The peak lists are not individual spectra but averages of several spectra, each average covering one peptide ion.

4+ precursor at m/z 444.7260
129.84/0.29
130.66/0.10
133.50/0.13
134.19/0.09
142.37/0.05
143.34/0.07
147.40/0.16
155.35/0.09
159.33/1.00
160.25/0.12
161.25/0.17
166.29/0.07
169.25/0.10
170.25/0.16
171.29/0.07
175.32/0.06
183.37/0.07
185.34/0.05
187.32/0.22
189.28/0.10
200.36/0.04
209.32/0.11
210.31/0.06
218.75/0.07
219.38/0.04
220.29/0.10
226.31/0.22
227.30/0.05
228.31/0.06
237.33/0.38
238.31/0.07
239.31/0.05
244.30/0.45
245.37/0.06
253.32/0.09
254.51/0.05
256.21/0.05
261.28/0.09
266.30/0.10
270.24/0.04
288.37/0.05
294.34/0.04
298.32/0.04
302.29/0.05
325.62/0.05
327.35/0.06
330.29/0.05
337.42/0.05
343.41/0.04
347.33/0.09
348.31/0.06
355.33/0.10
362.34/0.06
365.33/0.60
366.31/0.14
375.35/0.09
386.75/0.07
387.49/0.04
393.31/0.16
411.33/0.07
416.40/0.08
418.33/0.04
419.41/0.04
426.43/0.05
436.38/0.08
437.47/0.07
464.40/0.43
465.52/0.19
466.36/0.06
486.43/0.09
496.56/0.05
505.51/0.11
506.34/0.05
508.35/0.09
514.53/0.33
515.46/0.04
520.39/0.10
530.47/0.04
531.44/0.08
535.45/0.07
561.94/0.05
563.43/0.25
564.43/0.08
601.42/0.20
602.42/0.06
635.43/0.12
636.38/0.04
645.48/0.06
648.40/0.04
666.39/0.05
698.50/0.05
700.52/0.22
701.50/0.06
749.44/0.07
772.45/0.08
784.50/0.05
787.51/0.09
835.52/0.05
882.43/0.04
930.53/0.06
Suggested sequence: VHQVVWPGTHDSATNK
Confidence in the match: 99%
Other candidates: nothing close
Mods: none
Calculated monoisotopic mass: 1774.8751 Da
Cleavages seen: 11 of 15
Interpreted peaks:
ion	m/z
imm(W)	159.33
b3+	365.33
b4+	464.40
b2+	237.33
y10++	514.53
b5+	563.43
b3+ 13C	366.31
y6+	635.43
a2+	209.32
y10-H2O++	505.51
y5+	520.39
b3-H2O+	347.33
y2+	261.28
b6++	375.35
a4+	436.38
y7+	772.45
b5+ 13C	564.43
y9+	930.53
y3+	362.34
y6+ 13C	636.38

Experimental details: The sample was prepared from Zea mays. The spectra were recorded with HCD fragmentation. Low-resolution MS/MS; allow 0.5 m/z on fragment masses.